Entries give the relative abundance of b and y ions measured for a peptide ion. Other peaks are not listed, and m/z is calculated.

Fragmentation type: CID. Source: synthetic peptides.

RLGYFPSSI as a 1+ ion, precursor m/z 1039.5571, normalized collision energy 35
moz 306.17 abundance 0.5 assignment y3;
moz 327.21 abundance 5.3 assignment b3;
moz 403.22 abundance 43.5 assignment y4;
moz 490.28 abundance 27.4 assignment b4;
moz 550.29 abundance 39.7 assignment y5;
moz 637.35 abundance 67.7 assignment b5;
moz 713.35 abundance 1.3 assignment y6;
moz 734.40 abundance 8.6 assignment b6;
moz 770.37 abundance 4.8 assignment y7;
moz 821.43 abundance 30.1 assignment b7;
moz 883.46 abundance 12.7 assignment y8;
moz 908.46 abundance 100.0 assignment b8

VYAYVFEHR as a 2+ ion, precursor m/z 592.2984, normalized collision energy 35
moz 175.12 abundance 6.0 assignment y1;
moz 263.14 abundance 42.0 assignment b2;
moz 312.18 abundance 53.1 assignment y2;
moz 334.18 abundance 40.6 assignment b3;
moz 344.18 abundance 3.7 assignment y5²⁺;
moz 425.71 abundance 16.0 assignment y6²⁺;
moz 441.22 abundance 21.5 assignment y3;
moz 461.23 abundance 85.5 assignment y7²⁺;
moz 497.24 abundance 24.7 assignment b4;
moz 505.24 abundance 0.1 assignment b8²⁺;
moz 542.76 abundance 51.9 assignment y8²⁺;
moz 588.29 abundance 11.8 assignment y4;
moz 596.31 abundance 0.8 assignment b5;
moz 687.36 abundance 75.5 assignment y5;
moz 743.38 abundance 4.9 assignment b6;
moz 850.42 abundance 66.2 assignment y6;
moz 872.42 abundance 5.0 assignment b7;
moz 921.46 abundance 100.0 assignment y7;
moz 1009.48 abundance 9.1 assignment b8;
moz 1084.52 abundance 3.8 assignment y8

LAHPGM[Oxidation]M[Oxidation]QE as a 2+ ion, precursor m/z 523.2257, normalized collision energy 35
moz 148.06 abundance 1.0 assignment y1;
moz 185.13 abundance 4.0 assignment b2;
moz 276.12 abundance 7.6 assignment y2;
moz 312.15 abundance 0.5 assignment b6²⁺;
moz 322.19 abundance 43.7 assignment b3;
moz 385.67 abundance 4.2 assignment b7²⁺;
moz 423.15 abundance 10.0 assignment y3;
moz 449.70 abundance 100.0 assignment b8²⁺;
moz 466.68 abundance 2.8 assignment y8²⁺;
moz 476.26 abundance 4.8 assignment b5;
moz 570.19 abundance 2.7 assignment y4;
moz 623.30 abundance 12.7 assignment b6;
moz 627.21 abundance 1.3 assignment y5;
moz 724.26 abundance 44.3 assignment y6;
moz 770.33 abundance 19.7 assignment b7;
moz 861.32 abundance 7.9 assignment y7;
moz 898.39 abundance 13.9 assignment b8;
moz 932.36 abundance 2.0 assignment y8

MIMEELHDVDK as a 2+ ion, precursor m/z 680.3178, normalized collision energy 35
moz 245.13 abundance 13.3 assignment b2;
moz 262.14 abundance 8.9 assignment y2;
moz 307.15 abundance 0.1 assignment y5²⁺;
moz 361.21 abundance 12.2 assignment y3;
moz 363.69 abundance 0.5 assignment y6²⁺;
moz 376.17 abundance 4.9 assignment b3;
moz 428.21 abundance 1.7 assignment y7²⁺;
moz 442.70 abundance 7.2 assignment b7²⁺;
moz 476.24 abundance 27.7 assignment y4;
moz 492.74 abundance 6.2 assignment y8²⁺;
moz 500.22 abundance 1.5 assignment b8²⁺;
moz 505.21 abundance 5.8 assignment b4;
moz 549.75 abundance 3.7 assignment b9²⁺;
moz 558.26 abundance 100.0 assignment y9²⁺;
moz 607.27 abundance 1.7 assignment b10²⁺;
moz 613.29 abundance 38.3 assignment y5;
moz 614.80 abundance 24.0 assignment y10²⁺;
moz 634.26 abundance 9.8 assignment b5;
moz 726.38 abundance 25.9 assignment y6;
moz 747.34 abundance 6.8 assignment b6;
moz 855.42 abundance 32.8 assignment y7;
moz 884.40 abundance 18.6 assignment b7;
moz 984.46 abundance 38.9 assignment y8;
moz 999.43 abundance 18.2 assignment b8;
moz 1098.50 abundance 20.9 assignment b9;
moz 1115.50 abundance 83.8 assignment y9;
moz 1213.52 abundance 19.2 assignment b10;
moz 1228.59 abundance 4.1 assignment y10

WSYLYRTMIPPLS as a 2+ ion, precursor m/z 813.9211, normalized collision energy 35
moz 274.12 abundance 0.1 assignment b2;
moz 316.19 abundance 3.1 assignment y3;
moz 413.24 abundance 65.2 assignment y4;
moz 435.22 abundance 0.1 assignment b6²⁺;
moz 437.18 abundance 0.6 assignment b3;
moz 526.32 abundance 1.5 assignment y5;
moz 539.29 abundance 0.3 assignment y9²⁺;
moz 550.27 abundance 0.9 assignment b4;
moz 551.26 abundance 0.2 assignment b8²⁺;
moz 607.80 abundance 0.4 assignment b9²⁺;
moz 656.33 abundance 1.7 assignment b10²⁺;
moz 657.36 abundance 0.4 assignment y6;
moz 677.37 abundance 0.3 assignment y11²⁺;
moz 704.86 abundance 3.0 assignment b11²⁺;
moz 713.33 abundance 0.8 assignment b5;
moz 720.88 abundance 0.2 assignment y12²⁺;
moz 758.41 abundance 4.3 assignment y7;
moz 761.40 abundance 24.9 assignment b12²⁺;
moz 869.43 abundance 1.9 assignment b6;
moz 914.51 abundance 2.7 assignment y8;
moz 970.48 abundance 0.3 assignment b7;
moz 1077.58 abundance 3.1 assignment y9;
moz 1101.52 abundance 2.2 assignment b8;
moz 1190.66 abundance 1.2 assignment y10;
moz 1214.60 abundance 100.0 assignment b9;
moz 1311.66 abundance 0.9 assignment b10;
moz 1353.72 abundance 0.6 assignment y11;
moz 1408.71 abundance 0.1 assignment b11;
moz 1440.76 abundance 0.1 assignment y12

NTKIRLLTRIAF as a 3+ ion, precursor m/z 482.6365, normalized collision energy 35
moz 166.09 abundance 7.8 assignment y1;
moz 216.10 abundance 5.8 assignment b2;
moz 229.14 abundance 0.4 assignment b4²⁺;
moz 237.12 abundance 1.3 assignment y2;
moz 304.18 abundance 0.5 assignment y5²⁺;
moz 307.19 abundance 2.5 assignment b5²⁺;
moz 344.19 abundance 0.4 assignment b3;
moz 350.21 abundance 1.7 assignment y3;
moz 360.72 abundance 0.8 assignment y6²⁺;
moz 363.73 abundance 3.0 assignment b6²⁺;
moz 417.27 abundance 1.0 assignment y7²⁺;
moz 420.28 abundance 2.2 assignment b7²⁺;
moz 457.28 abundance 2.7 assignment b4;
moz 495.32 abundance 9.7 assignment y8²⁺;
moz 506.31 abundance 1.2 assignment y4;
moz 548.85 abundance 0.8 assignment b9²⁺;
moz 551.86 abundance 63.8 assignment y9²⁺;
moz 605.39 abundance 1.4 assignment b10²⁺;
moz 607.36 abundance 20.8 assignment y5;
moz 613.38 abundance 0.4 assignment b5;
moz 615.91 abundance 100.0 assignment y10²⁺;
moz 640.91 abundance 4.5 assignment b11²⁺;
moz 666.43 abundance 39.0 assignment y11²⁺;
moz 720.44 abundance 4.3 assignment y6;
moz 726.46 abundance 0.1 assignment b6;
moz 833.52 abundance 2.8 assignment y7;
moz 839.55 abundance 0.1 assignment b7;
moz 940.59 abundance 0.1 assignment b8;
moz 989.63 abundance 0.1 assignment y8;
moz 1102.71 abundance 0.1 assignment y9

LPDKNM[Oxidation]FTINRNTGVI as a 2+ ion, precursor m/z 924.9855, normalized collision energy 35
moz 326.17 abundance 1.1 assignment b3;
moz 454.27 abundance 6.5 assignment b4;
moz 494.28 abundance 0.8 assignment y9²⁺;
moz 538.78 abundance 0.3 assignment b9²⁺;
moz 568.31 abundance 3.3 assignment b5;
moz 595.80 abundance 0.5 assignment b10²⁺;
moz 641.33 abundance 0.7 assignment y11²⁺;
moz 659.38 abundance 9.1 assignment y6;
moz 698.36 abundance 4.4 assignment y12²⁺;
moz 715.34 abundance 4.9 assignment b6;
moz 730.87 abundance 23.7 assignment b12²⁺;
moz 762.40 abundance 37.8 assignment y13²⁺;
moz 773.43 abundance 21.2 assignment y7;
moz 781.39 abundance 10.7 assignment b13²⁺;
moz 809.90 abundance 13.3 assignment b14²⁺;
moz 819.92 abundance 24.1 assignment y14²⁺;
moz 859.44 abundance 100.0 assignment b15²⁺;
moz 862.41 abundance 5.9 assignment b7;
moz 868.44 abundance 35.6 assignment y15²⁺;
moz 886.51 abundance 11.9 assignment y8;
moz 963.46 abundance 1.8 assignment b8;
moz 987.56 abundance 15.7 assignment y9;
moz 1076.54 abundance 6.3 assignment b9;
moz 1134.63 abundance 11.2 assignment y10;
moz 1190.59 abundance 3.4 assignment b10;
moz 1281.66 abundance 6.1 assignment y11;
moz 1346.69 abundance 3.5 assignment b11;
moz 1395.70 abundance 13.1 assignment y12;
moz 1460.73 abundance 0.6 assignment b12;
moz 1523.80 abundance 1.1 assignment y13;
moz 1638.83 abundance 2.1 assignment y14

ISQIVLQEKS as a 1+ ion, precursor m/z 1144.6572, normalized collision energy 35
moz 329.18 abundance 5.3 assignment b3;
moz 363.19 abundance 1.6 assignment y3;
moz 442.27 abundance 11.1 assignment b4;
moz 491.25 abundance 13.0 assignment y4;
moz 541.33 abundance 46.5 assignment b5;
moz 604.33 abundance 48.2 assignment y5;
moz 654.42 abundance 34.0 assignment b6;
moz 703.40 abundance 28.6 assignment y6;
moz 782.48 abundance 37.8 assignment b7;
moz 816.48 abundance 12.5 assignment y7;
moz 911.52 abundance 100.0 assignment b8;
moz 944.54 abundance 8.4 assignment y8;
moz 1031.57 abundance 6.2 assignment y9;
moz 1039.61 abundance 28.1 assignment b9

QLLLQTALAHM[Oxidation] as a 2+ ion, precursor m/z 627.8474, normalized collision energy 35
moz 242.15 abundance 17.4 assignment b2;
moz 303.11 abundance 28.6 assignment y2;
moz 330.16 abundance 0.1 assignment y6²⁺;
moz 355.23 abundance 34.5 assignment b3;
moz 374.15 abundance 39.1 assignment y3;
moz 394.19 abundance 2.7 assignment y7²⁺;
moz 468.32 abundance 14.6 assignment b4;
moz 487.23 abundance 63.1 assignment y4;
moz 507.28 abundance 8.9 assignment y9²⁺;
moz 545.32 abundance 10.5 assignment b10²⁺;
moz 558.27 abundance 38.5 assignment y5;
moz 596.38 abundance 22.3 assignment b5;
moz 659.32 abundance 100.0 assignment y6;
moz 697.42 abundance 5.1 assignment b6;
moz 768.46 abundance 10.5 assignment b7;
moz 787.38 abundance 68.2 assignment y7;
moz 881.55 abundance 9.2 assignment b8;
moz 900.46 abundance 48.8 assignment y8;
moz 952.58 abundance 7.1 assignment b9;
moz 1013.54 abundance 45.4 assignment y9;
moz 1089.64 abundance 7.3 assignment b10;
moz 1126.63 abundance 0.8 assignment y10

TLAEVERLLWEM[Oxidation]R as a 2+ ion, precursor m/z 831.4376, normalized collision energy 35
moz 286.18 abundance 0.1 assignment b3;
moz 322.15 abundance 1.0 assignment y2;
moz 400.22 abundance 0.1 assignment b7²⁺;
moz 415.22 abundance 0.1 assignment b4;
moz 432.23 abundance 0.1 assignment y6²⁺;
moz 451.20 abundance 0.1 assignment y3;
moz 510.28 abundance 0.8 assignment y7²⁺;
moz 513.30 abundance 0.1 assignment b9²⁺;
moz 514.29 abundance 0.1 assignment b5;
moz 606.34 abundance 0.1 assignment b10²⁺;
moz 624.33 abundance 0.8 assignment y9²⁺;
moz 637.28 abundance 0.5 assignment y4;
moz 643.33 abundance 0.2 assignment b6;
moz 724.37 abundance 0.3 assignment y11²⁺;
moz 744.38 abundance 0.1 assignment b12²⁺;
moz 750.36 abundance 0.4 assignment y5;
moz 799.43 abundance 100.0 assignment b7;
moz 863.44 abundance 0.4 assignment y6;
moz 912.51 abundance 0.4 assignment b8;
moz 1019.55 abundance 0.3 assignment y7;
moz 1025.60 abundance 1.3 assignment b9;
moz 1148.59 abundance 0.1 assignment y8;
moz 1211.68 abundance 0.7 assignment b10;
moz 1247.66 abundance 0.1 assignment y9;
moz 1340.72 abundance 4.5 assignment b11;
moz 1376.70 abundance 0.1 assignment y10;
moz 1487.76 abundance 0.4 assignment b12

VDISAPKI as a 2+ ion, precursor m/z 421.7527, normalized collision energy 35
moz 132.10 abundance 2.2 assignment y1;
moz 215.10 abundance 44.6 assignment b2;
moz 258.16 abundance 0.1 assignment y5²⁺;
moz 260.20 abundance 5.2 assignment y2;
moz 314.71 abundance 25.3 assignment y6²⁺;
moz 328.19 abundance 29.6 assignment b3;
moz 356.21 abundance 3.4 assignment b7²⁺;
moz 357.25 abundance 32.1 assignment y3;
moz 372.22 abundance 1.0 assignment y7²⁺;
moz 415.22 abundance 8.9 assignment b4;
moz 428.29 abundance 19.8 assignment y4;
moz 486.26 abundance 12.6 assignment b5;
moz 515.32 abundance 100.0 assignment y5;
moz 583.31 abundance 0.4 assignment b6;
moz 628.40 abundance 94.6 assignment y6;
moz 711.40 abundance 7.8 assignment b7;
moz 743.43 abundance 17.2 assignment y7